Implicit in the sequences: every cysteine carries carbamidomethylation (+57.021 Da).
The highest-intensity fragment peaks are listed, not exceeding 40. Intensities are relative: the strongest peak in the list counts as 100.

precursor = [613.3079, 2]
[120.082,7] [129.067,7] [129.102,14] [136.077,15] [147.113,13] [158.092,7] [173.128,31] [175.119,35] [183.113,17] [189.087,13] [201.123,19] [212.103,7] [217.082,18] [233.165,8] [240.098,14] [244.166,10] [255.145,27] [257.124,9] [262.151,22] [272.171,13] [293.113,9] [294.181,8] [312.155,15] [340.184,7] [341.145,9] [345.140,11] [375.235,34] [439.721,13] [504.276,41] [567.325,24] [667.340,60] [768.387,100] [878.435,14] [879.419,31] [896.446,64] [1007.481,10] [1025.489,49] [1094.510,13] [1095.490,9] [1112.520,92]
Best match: ISEQTYQ[Deamidated]LSR (confidence 99%)
Modifications: deamidation on Q7
Molecular formula: C52H84N14O20
Monoisotopic mass: 1224.5986 Da
Precursor error: +2.1 ppm
Source protein: Syntaxin-binding protein 1 (STXBP1, P61764)
Residues: 468-477
Stretches of unproven order: none
Peaks accounted for: y1 175.12, y2 262.15, y3 375.24, y4 504.28, y5 667.34, y6 768.39, y7 896.45, y8 1025.49, y9 1112.52, b2 201.12, y1-NH3 158.09, y7-H2O 878.44, y7-NH3 879.42, y7-H2O 2+ 439.72, y8-H2O 1007.48, y9-H2O 1094.51, y9-NH3 1095.49, b2-H2O 183.11, b3-H2O 312.16, a2 173.13, internal SE-CO 189.09, internal SE 217.08, internal YQ[Deamidated] 293.11, internal SEQ 345.14, Y immonium 136.08

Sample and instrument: Organism: Homo sapiens. Sample details: clinical group: histologically normal; time: fetal; material: brain; extract: basic reversed-phase peptide fractionation; method: basic reversed-phase fractionation, LTQ Orbitrap Elite; fraction: 23. The protein sample was treated with trypsin for digestion. Fragmented by HCD.